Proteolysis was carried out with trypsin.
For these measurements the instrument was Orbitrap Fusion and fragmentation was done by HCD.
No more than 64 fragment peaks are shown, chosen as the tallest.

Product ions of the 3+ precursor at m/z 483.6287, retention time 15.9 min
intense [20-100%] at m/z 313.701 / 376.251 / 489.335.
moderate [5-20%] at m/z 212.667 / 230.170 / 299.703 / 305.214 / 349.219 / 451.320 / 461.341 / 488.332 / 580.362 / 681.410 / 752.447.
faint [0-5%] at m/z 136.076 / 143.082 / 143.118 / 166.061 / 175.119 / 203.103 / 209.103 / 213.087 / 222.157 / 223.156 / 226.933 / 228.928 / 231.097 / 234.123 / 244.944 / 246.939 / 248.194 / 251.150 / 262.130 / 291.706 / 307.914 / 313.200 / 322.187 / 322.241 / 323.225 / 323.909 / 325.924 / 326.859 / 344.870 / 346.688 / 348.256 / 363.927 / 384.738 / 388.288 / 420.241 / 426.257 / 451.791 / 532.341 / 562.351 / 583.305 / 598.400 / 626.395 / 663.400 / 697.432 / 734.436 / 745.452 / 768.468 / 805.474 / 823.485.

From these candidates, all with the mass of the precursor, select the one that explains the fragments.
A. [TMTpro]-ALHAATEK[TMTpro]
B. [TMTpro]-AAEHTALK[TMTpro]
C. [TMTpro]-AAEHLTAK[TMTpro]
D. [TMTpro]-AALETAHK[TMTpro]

A, that is, [TMTpro]-ALHAATEK[TMTpro]. Matched ions (b and y): 13 for A, 2 for B, 2 for C and 2 for D.

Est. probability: 99%
Peak labels:
- 451.320: y1
- 580.362: y2
- 681.410: y3
- 752.447: y4
- 823.485: y5
- 376.251: b1
- 489.335: b2
- 626.395: b3
- 313.701: b3^2
- 697.432: b4
- 349.219: b4^2
- 768.468: b5
- 384.738: b5^2
- 562.351: y2-18
- 663.400: y3-18
- 734.436: y4-18
- 805.474: y5-18
- 426.257: b6-18^2
- 348.256: a1
- 461.341: a2
- 598.400: a3
- 143.082: internal AA
- 203.103: internal TE-28
- 209.103: internal HA
- 213.087: internal TE-18
- 223.156: internal LH-28
- 231.097: internal TE
- 251.150: internal LH
- 322.187: internal LHA
- 305.214: tag ion